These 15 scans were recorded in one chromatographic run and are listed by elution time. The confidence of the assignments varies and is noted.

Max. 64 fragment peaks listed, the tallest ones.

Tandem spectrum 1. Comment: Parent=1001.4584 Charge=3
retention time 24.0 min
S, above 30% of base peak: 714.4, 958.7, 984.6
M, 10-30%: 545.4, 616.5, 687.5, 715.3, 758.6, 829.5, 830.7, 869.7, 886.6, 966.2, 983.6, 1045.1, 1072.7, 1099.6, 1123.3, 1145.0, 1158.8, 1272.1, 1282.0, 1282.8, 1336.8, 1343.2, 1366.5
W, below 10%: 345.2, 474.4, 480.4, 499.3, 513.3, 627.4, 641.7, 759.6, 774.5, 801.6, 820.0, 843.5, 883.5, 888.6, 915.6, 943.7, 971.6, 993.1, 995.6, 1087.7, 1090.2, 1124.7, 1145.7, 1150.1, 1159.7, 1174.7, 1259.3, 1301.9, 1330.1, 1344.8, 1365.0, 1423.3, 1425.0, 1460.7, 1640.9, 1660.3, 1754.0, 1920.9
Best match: [TMT6plex]-DEAAAAAGGEGAAAPGEQAGGAGAEGAAGGEPR + a sodium ion in place of a proton (+21.982 Da) (site open) [highly likely]
Peak labels: b(1)+ (345.2) | b(2)+ (474.4) | b(3)+ (545.4) | b(4)+ (616.5) | b(5)+ (687.5) | y(8)+ (714.4) | y(8)+ isotope (715.3) | b(6)+ (758.6) | b(6)+ isotope (759.6) | a(7)+ (801.6) | b(7)+ (829.5) | y(9)+ (843.5) | b(8)+ (886.6) | b(18)++ (888.6) | y(23)++ (966.2) | y(11)+ (971.6) | prec-H2O+++ (995.6) | b(23)++ (1045.1) | b(10)+ (1072.7) | y(26)++ (1087.7) | y(13)+ (1099.6) | y(27)++ (1123.3) | b(25)++ (1145.0) | y(28)++ (1158.8) | b(30)++ (1301.9) | b(31)++ (1366.5)

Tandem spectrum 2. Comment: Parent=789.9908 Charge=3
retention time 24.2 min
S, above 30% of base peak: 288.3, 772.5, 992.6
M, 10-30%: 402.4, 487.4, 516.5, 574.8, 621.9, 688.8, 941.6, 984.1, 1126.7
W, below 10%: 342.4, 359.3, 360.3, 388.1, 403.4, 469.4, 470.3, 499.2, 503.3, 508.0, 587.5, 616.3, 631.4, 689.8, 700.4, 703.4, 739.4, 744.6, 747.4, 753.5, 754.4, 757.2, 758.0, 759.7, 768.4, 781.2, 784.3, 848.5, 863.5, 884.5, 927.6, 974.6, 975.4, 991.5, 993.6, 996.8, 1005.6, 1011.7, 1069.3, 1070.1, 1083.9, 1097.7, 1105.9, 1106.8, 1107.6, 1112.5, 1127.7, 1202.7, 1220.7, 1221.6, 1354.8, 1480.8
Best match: [TMT6plex]-GDGQTC[Carbamidomethyl]YDIDEC[Carbamidomethyl]SEQPSR with a sodium ion in place of a proton (+21.982 Da) (unlocalised) [highly likely]
Peak labels: y(3)+ (359.3) | b(2)+ (402.4) | b(2)+ isotope (403.4) | y(4)-H2O+ (469.4) | y(4)-NH3+ (470.3) | y(4)+ (487.4) | b(4)+ (587.5) | y(5)+ (616.3) | y(10)++ (621.9) | b(10)++ (688.8) | y(6)+ (703.4) | b(11)-H2O++ (744.6) | b(11)++ (753.5) | b(6)+ (848.5) | y(7)+ (863.5) | b(14)++ (941.6) | y(8)-H2O+ (974.6) | y(16)++ (984.1) | y(8)+ (992.6) | b(15)++ (1005.6) | b(17)++ (1097.7) | y(9)-NH3+ (1112.5) | b(8)+ (1126.7) | b(8)+ isotope (1127.7)

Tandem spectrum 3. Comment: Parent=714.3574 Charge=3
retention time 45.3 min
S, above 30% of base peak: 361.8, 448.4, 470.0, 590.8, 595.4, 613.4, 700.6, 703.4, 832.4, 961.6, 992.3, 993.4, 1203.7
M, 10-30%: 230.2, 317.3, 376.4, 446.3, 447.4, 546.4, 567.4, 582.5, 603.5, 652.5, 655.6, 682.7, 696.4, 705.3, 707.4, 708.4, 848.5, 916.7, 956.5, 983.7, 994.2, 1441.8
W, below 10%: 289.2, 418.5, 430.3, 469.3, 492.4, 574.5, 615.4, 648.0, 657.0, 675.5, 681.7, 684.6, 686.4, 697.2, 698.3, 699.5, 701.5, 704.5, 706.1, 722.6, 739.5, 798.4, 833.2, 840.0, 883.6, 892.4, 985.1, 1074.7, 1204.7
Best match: [TMT6plex]-SEQEEELESEPGVAK[TMT6plex] with a sodium ion in place of a proton (+21.982 Da); the site is not settled [highly likely]
Peak labels: b(1)+ (317.3) | y(1)+ (376.4) | y(2)-NH3+ (430.3) | b(2)+ (446.3) | y(7)++ (470.0) | y(3)+ (546.4) | b(3)+ (574.5) | y(9)++ (590.8) | y(4)+ (603.5) | y(10)++ (655.6) | a(4)+ (675.5) | b(4)-NH3+ (686.4) | y(5)+ (700.6) | y(5)+ isotope (701.5) | b(4)+ (703.4) | b(4)+ isotope (704.5) | b(12)++ (798.4) | b(5)+ (832.4) | b(5)+ isotope (833.2) | b(14)++ (883.6) | b(6)+ (961.6) | b(7)+ (1074.7) | b(8)+ (1203.7) | b(8)+ isotope (1204.7) | b(10)+ (1441.8)

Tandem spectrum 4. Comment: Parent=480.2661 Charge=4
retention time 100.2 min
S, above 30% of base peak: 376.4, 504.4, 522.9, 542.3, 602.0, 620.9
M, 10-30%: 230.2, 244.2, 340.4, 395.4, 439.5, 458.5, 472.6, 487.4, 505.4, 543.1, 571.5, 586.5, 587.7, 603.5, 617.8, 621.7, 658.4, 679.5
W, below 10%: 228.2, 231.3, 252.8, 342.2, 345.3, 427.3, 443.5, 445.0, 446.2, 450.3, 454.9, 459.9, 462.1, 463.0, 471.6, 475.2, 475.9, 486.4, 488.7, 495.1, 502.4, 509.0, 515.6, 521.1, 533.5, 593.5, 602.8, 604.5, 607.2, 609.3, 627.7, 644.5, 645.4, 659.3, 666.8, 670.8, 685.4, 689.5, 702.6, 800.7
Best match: [TMT6plex]-DLQVNVEHLVQK[TMT6plex] with a calcium ion in place of two protons (+37.947 Da); the site is not settled [highly likely]
Peak labels: y(2)++ (252.8) | b(1)+ (345.3) | y(1)+ (376.4) | b(2)+ (458.5) | y(2)-H2O+ (486.4) | y(2)-NH3+ (487.4) | y(2)+ (504.4) | y(2)+ isotope (505.4) | b(3)+ or y(3)-NH3+ (586.5) | b(8)++ (602.0) | y(3)+ (603.5) | y(3)+ isotope (604.5) | y(8)++ (617.8) | b(9)++ (658.4)

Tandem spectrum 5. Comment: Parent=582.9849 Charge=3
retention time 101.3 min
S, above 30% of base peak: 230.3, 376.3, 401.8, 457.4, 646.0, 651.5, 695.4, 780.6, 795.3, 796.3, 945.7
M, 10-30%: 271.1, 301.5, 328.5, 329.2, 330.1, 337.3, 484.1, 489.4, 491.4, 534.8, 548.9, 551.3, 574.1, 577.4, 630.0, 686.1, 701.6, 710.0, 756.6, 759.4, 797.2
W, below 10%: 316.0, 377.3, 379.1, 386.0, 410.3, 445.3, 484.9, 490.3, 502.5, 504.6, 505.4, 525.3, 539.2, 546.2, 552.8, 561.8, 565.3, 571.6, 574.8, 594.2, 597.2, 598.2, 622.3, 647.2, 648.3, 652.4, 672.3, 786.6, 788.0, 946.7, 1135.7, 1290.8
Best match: [TMT6plex]-VQPYLDEFQK[TMT6plex] plus a sodium ion in place of a proton (+21.982 Da), site not determined [highly likely]
Peak labels: b(1)+ (329.2) | y(1)+ (376.3) | y(1)+ isotope (377.3) | b(2)+ (457.4) | y(2)+ (504.6) | b(7)++ (548.9) | prec-H2O+++ (577.4) | y(8)++ (646.0) | y(3)+ (651.5) | y(3)+ isotope (652.4) | y(9)++ (710.0) | y(4)+ (780.6) | y(8)+ (1290.8)

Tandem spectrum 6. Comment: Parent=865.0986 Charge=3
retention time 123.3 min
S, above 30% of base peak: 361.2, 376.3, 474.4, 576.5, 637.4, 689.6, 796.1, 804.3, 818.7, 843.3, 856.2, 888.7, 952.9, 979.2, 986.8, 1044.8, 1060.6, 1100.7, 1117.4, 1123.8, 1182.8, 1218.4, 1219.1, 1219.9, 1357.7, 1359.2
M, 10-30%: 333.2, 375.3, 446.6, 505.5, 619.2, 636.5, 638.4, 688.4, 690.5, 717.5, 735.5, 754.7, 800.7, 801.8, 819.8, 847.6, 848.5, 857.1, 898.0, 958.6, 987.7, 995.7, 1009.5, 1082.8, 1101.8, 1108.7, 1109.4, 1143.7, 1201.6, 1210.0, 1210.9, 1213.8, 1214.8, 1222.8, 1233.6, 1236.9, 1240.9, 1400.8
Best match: no reliable match

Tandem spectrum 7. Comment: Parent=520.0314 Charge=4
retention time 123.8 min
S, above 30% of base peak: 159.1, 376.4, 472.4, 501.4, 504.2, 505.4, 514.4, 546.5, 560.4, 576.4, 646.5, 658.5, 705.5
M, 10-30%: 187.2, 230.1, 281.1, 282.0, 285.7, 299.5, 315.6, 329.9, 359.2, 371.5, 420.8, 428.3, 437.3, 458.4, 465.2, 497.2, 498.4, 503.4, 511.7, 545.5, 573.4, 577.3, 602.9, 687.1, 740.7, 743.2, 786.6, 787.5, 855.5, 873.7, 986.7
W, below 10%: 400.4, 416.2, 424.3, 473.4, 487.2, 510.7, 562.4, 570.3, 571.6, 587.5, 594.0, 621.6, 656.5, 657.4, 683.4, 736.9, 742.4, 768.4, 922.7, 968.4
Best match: no reliable match

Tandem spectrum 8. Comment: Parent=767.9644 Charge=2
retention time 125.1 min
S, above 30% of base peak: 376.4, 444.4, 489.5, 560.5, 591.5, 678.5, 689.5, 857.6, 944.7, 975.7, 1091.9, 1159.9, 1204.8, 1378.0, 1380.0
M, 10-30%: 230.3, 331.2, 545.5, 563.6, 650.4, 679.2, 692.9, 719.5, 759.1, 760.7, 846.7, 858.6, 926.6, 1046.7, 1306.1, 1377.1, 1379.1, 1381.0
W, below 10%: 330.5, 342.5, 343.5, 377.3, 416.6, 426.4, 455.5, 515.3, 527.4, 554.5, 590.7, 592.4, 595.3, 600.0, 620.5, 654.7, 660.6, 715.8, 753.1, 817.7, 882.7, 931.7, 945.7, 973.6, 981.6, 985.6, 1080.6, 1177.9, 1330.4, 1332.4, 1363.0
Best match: [TMT6plex]-TLFSPAEALK[TMT6plex] [almost certain]
Peak labels: b(1)+ (331.2) | y(1)+ (376.4) | y(1)+ isotope (377.3) | a(2)+ (416.6) | b(2)-H2O+ (426.4) | b(2)+ (444.4) | y(2)+ (489.5) | y(3)+ (560.5) | a(3)+ (563.6) | b(3)+ (591.5) | b(3)+ isotope (592.4) | a(4)+ (650.4) | b(4)-H2O+ (660.6) | b(4)+ (678.5) | y(4)+ (689.5) | prec-H2O++ (759.1) | y(5)+ (760.7) | b(6)+ (846.7) | y(6)+ (857.6) | y(6)+ isotope (858.6) | y(7)-H2O+ (926.6) | y(7)+ (944.7) | y(7)+ isotope (945.7) | b(7)+ (975.7) | b(8)+ (1046.7) | y(8)+ (1091.9) | b(9)+ (1159.9) | y(9)+ (1204.8)

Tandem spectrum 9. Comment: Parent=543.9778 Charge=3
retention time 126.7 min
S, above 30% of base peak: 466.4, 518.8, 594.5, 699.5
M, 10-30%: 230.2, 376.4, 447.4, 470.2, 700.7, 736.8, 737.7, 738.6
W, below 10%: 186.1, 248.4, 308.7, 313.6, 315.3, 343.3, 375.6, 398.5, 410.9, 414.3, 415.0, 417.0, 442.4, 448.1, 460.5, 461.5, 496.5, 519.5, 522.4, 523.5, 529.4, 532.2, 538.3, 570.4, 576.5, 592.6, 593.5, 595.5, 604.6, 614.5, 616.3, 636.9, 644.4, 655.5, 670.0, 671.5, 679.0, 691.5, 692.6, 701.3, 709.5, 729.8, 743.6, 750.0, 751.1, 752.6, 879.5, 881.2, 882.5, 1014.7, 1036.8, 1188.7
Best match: no peptide assigned

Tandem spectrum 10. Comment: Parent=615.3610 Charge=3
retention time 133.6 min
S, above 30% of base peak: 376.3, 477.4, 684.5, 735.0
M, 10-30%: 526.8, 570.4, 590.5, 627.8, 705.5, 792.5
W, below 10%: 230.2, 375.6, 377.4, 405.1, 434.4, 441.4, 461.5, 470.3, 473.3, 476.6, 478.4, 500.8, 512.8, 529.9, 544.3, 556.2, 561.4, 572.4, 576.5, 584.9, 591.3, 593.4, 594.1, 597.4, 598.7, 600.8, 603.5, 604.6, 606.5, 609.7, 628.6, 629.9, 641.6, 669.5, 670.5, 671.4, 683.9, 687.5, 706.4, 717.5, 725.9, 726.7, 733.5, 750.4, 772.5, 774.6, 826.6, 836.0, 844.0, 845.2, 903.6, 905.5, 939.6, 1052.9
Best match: [TMT6plex]-HMNITLLSDITK[TMT6plex] [almost certain]
Peak labels: y(1)+ (376.3) | y(1)+ isotope (377.4) | y(2)+ (477.4) | y(2)+ isotope (478.4) | b(7)++ (526.8) | b(8)++ (570.4) | y(3)+ (590.5) | y(3)+ isotope (591.3) | b(9)++ (627.8) | b(10)++ (684.5) | y(4)-H2O+ (687.5) | y(4)+ (705.5) | y(4)+ isotope (706.4) | b(11)++ (735.0) | y(5)+ (792.5) | b(5)+ (826.6) | y(6)+ (905.5) | b(6)+ (939.6)

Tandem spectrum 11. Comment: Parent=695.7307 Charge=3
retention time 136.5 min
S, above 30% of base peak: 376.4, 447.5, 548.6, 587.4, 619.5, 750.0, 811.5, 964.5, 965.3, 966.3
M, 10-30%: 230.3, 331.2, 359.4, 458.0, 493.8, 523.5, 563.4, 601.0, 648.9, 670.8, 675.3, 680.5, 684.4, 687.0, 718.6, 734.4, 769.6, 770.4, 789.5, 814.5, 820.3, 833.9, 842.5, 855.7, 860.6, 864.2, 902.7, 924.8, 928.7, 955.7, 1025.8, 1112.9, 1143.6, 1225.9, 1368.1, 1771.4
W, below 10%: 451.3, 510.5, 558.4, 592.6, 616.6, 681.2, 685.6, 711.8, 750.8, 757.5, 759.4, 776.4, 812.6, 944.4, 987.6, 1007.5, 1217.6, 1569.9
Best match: no confident match

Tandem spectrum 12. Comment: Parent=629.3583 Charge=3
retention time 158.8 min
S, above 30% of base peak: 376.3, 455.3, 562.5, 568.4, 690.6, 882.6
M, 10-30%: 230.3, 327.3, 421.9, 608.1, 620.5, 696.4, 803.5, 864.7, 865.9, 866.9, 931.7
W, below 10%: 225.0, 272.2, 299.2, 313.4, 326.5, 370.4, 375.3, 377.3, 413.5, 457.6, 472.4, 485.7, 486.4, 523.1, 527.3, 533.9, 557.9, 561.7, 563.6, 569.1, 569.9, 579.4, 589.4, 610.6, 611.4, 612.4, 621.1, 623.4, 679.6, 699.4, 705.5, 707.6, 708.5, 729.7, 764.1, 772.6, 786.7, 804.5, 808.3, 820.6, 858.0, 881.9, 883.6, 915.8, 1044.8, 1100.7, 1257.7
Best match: no peptide assigned

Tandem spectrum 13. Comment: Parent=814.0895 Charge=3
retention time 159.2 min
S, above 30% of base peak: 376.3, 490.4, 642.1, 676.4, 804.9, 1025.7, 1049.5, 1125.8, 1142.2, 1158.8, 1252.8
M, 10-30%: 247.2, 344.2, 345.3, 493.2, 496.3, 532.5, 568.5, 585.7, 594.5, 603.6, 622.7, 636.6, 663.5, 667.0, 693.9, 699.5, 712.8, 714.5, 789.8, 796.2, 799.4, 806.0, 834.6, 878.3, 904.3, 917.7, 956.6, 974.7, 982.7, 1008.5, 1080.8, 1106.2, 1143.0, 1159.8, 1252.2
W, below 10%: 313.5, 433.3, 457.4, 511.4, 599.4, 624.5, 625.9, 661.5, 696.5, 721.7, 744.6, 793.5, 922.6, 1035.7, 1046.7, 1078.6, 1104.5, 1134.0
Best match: [TMT6plex]-NLQEEISDLTEQLGEGGK[TMT6plex] with a sodium ion in place of a proton (+21.982 Da) (unlocalised) [highly likely]
Peak labels: b(1)+ (344.2) | y(1)+ (376.3) | y(2)+ (433.3) | b(2)+ (457.4) | y(3)+ (490.4) | b(9)++ (636.6) | y(10)++ (642.1) | y(5)+ (676.4) | b(4)-H2O+ (696.5) | y(11)++ (699.5) | b(4)+ (714.5) | y(13)++ (799.4) | y(7)+ (917.7) | b(6)+ (956.6) | b(7)-H2O+ (1025.7) | y(17)++ (1049.5) | b(8)+ (1158.8) | b(8)+ isotope (1159.8)

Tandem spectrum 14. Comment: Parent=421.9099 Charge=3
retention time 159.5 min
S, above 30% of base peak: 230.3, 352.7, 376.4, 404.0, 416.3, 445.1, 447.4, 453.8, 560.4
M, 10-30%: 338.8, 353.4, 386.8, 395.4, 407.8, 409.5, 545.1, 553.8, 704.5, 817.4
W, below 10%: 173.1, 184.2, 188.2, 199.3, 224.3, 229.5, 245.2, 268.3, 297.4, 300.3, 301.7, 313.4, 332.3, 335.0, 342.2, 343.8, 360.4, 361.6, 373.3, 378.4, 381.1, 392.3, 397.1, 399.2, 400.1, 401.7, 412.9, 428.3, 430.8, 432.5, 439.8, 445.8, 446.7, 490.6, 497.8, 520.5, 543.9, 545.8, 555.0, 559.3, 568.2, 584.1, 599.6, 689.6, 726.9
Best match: [TMT6plex]-ESEQ[Deamidated]LAK[TMT6plex] [about even] or [TMT6plex]-SEEEALK[TMT6plex] [less likely]
The evidence is split between these peptides.
Peak labels, assuming the first: b(4)++ (352.7) | y(1)+ (376.4) | b(5)++ (409.5) | prec-H2O+++ (416.3) | b(2)-H2O+ (428.3) | b(6)++ (445.1) | y(2)+ (447.4) | y(3)+ (560.4) | y(4)+ (689.6) | b(4)+ (704.5) | b(5)+ (817.4)

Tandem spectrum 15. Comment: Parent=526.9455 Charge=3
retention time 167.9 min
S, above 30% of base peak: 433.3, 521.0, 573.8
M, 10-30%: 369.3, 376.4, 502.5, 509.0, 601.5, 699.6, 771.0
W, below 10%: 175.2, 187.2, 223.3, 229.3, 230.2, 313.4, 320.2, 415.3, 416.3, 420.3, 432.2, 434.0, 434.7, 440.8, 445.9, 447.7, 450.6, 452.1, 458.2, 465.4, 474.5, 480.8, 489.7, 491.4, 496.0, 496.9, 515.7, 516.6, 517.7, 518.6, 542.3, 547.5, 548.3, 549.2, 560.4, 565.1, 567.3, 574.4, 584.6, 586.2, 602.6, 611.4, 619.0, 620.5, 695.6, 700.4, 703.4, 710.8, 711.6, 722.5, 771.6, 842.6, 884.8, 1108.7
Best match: unassigned

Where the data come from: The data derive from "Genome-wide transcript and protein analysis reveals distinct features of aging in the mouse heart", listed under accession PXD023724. Sampled organism(s): Mus musculus. Sample conditions: strain: Diversity Outbred; material: heart; mixed in run: 10 mice of ages 6, 12 and 18 months, both sexes. The protein sample was treated with trypsin for digestion. Fragmentation: CID; instrument: Orbitrap Fusion. Fragment m/z values are accurate only to about 0.5.